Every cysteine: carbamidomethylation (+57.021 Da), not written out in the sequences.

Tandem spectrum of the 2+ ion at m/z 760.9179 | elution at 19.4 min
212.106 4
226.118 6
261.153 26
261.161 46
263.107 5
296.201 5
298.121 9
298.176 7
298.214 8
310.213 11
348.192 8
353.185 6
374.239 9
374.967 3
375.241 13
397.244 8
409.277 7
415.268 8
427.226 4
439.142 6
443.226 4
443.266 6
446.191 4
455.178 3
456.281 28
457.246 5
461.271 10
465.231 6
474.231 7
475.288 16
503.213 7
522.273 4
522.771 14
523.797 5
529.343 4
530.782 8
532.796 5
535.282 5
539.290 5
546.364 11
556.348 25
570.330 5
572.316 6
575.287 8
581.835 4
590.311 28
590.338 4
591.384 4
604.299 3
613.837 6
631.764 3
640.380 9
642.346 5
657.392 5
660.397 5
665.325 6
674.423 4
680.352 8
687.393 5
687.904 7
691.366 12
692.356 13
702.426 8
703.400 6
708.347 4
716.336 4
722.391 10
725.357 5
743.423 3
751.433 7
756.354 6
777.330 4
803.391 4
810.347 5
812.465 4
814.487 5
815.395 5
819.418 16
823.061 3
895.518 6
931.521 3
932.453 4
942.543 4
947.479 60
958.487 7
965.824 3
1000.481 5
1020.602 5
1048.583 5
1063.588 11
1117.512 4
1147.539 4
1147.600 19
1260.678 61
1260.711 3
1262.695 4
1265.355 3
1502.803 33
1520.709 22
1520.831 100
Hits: {"LFLSLQQTDTLNK": "99%"}
Elemental formula: C68H113N17O22
Matched intensity: 48%
Backbone bonds with an ion: 10 of 12
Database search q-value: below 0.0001
Protein match: Nucleus-vacuole junction protein 2 (NVJ2, Q06833)
Residues: 318-330
Precursor neutral mass: 1519.821 Da
Stretches of unproven order: L1-F2, N12-K13
What each peak is: y2 at 261.153, b2 at 261.161, FLS internal at 348.192, b3 at 374.239, b4-H2O at 443.266, b4 at 461.271, y8-H2O 2+ at 465.231, y4 at 475.288, y9-NH3 2+ at 522.273, y9 2+ at 530.782, b5-H2O at 556.348, y5 at 590.311, a6 at 674.423, y6 at 691.366, b6 at 702.426, b7-H2O at 812.465, y7 at 819.418, b8 at 931.521, y8 at 947.479, b10 at 1147.600, b11 at 1260.678, precursor at 1520.831

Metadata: The sample originates from Saccharomyces cerevisiae. Sample conditions: strain: BY4741; material: isolated vacuoles; genotype: wild type; time: stationary phase. Proteins were proteolysed with trypsin.